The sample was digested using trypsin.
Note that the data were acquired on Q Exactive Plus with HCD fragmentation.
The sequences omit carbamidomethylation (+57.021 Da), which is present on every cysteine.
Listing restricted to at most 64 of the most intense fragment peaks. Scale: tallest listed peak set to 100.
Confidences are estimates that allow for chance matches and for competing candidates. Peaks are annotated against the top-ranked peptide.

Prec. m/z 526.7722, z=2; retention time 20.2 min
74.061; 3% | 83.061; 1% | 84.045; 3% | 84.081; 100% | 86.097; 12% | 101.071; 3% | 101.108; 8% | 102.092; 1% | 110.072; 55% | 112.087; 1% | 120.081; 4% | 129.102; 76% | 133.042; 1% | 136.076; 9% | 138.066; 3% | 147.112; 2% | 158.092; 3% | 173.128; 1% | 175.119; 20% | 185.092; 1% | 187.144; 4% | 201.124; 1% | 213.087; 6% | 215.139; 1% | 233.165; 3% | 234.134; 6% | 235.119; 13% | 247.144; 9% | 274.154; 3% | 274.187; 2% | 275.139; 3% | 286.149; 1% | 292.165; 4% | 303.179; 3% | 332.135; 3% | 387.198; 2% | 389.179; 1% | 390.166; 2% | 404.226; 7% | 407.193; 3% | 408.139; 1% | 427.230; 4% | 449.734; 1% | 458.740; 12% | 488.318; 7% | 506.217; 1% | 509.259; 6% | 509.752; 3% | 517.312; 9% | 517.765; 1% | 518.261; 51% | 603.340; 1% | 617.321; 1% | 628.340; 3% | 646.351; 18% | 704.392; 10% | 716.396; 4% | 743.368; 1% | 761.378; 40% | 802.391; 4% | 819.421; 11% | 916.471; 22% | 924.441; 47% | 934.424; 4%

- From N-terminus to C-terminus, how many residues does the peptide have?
  The peptide is 8 residues long.

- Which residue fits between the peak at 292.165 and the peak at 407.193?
  The gap comes to 115.028. The residue that fits is aspartate (D), residue mass 115.027.

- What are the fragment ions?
  74.061 -> immonium T; 84.045 -> immonium E-H2O; 84.081 -> immonium K-NH3; 86.097 -> immonium L/I; 101.071 -> immonium Q; 101.108 -> a1; 112.087 -> immonium R-NH3; 136.076 -> immonium Y; 158.092 -> y1-NH3; 175.119 -> y1; 274.154 -> b2-H2O; 275.139 -> b2-NH3; 286.149 -> y2-NH3; 292.165 -> b2; 303.179 -> y2; 387.198 -> y3-NH3; 389.179 -> b3-H2O; 390.166 -> b3-NH3; 404.226 -> y3; 407.193 -> b3; 408.139 -> YDE internal; 517.312 -> y4; 517.765 -> precursor-H2O++; 518.261 -> precursor-NH3++; 628.340 -> y5-H2O; 646.351 -> y5; 743.368 -> y6-H2O; 761.378 -> y6; 924.441 -> y7

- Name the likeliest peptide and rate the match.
  KYDELTQR
Est. probability: 99%
Probable co-eluting peptide: HPDTDTVIR, charge 2, m/z 527.27; its peaks: 235.119 -> b2; 488.318 -> y4; 704.392 -> y6; 819.421 -> y7; 916.471 -> y8